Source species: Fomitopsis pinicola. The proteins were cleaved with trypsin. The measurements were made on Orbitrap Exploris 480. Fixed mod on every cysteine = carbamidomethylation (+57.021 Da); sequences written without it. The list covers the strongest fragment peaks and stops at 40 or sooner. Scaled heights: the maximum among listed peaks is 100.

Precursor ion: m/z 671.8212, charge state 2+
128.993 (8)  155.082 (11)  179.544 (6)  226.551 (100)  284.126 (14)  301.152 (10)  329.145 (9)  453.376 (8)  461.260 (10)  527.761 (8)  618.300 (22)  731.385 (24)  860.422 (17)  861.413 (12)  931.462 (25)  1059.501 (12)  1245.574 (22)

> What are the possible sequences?
PGEQAEIGNANSR (confidence 0.99)

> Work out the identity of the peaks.
155.082 is b2, 284.126 is b3, 329.145 is internal-EQA, 618.300 is y6, 731.385 is y7, 860.422 is y8, 931.462 is y9, 1059.501 is y10, 1245.574 is y12

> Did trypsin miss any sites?
The peptide contains none.